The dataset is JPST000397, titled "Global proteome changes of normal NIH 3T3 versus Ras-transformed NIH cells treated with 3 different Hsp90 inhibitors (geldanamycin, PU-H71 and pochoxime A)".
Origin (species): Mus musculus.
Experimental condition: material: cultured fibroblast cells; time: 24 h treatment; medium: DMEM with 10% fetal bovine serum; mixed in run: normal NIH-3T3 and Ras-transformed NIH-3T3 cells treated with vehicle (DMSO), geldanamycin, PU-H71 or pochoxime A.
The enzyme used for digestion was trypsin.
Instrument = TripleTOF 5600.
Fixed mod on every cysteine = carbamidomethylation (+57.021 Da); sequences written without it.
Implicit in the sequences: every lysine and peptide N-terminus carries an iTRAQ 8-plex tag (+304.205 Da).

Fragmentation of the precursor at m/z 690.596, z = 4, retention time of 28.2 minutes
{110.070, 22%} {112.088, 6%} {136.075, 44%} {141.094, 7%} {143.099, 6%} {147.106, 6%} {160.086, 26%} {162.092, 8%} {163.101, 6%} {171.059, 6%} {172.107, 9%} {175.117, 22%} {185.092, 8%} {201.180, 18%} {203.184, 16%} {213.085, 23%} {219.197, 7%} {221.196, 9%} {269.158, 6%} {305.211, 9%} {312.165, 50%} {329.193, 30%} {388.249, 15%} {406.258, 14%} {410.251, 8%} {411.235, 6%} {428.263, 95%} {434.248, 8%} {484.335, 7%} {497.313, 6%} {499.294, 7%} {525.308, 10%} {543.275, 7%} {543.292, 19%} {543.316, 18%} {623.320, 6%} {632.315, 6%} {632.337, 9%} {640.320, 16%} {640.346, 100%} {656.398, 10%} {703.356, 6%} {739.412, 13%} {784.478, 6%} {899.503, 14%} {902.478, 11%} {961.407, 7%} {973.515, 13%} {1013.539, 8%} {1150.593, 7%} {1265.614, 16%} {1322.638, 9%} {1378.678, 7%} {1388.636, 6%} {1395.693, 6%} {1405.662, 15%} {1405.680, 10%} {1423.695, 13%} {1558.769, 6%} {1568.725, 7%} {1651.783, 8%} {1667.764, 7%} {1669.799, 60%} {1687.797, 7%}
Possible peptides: {"THIQDNHDGTYTVAYVPDVPGR": "99%"}
Chemical formula: C114[13C]7H183N34[15N]O39 | Calculated mass: 2758.3618 Da | Intensity explained: 68% | Backbone bonds with an ion: 18 of 21 | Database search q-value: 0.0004 | Protein match: Filamin-A (Flna, Q8BTM8) | Protein's organism: Mus musculus | Neutral mass: 2758.355 Da | Order not shown by the fragments: Q4-D5, Y11-T12, P20-G21
Assigned peaks: y1 (175.117), y3 (329.193), y4 (428.263), y5 (543.292), y6 (640.346), y7 (739.412), y8 (902.478), y9 (973.515), b1 (406.258), b2 (543.316), b3 (656.398), b5 (899.503), b6 (1013.539), b7 (1150.593), b8 (1265.614), b9 (1322.638), b10 (1423.695), b12 (1687.797), y3-NH3 (312.165), y4-H2O (410.251), y4-NH3 (411.235), y6-NH3 (623.320), b2-H2O (525.308), b10-H2O (1405.680), b11-H2O (1568.725), b12-H2O (1669.799), a10 (1395.693), H immonium (110.070), R-NH3 immonium (112.088), Y immonium (136.075), whole tag (305.211)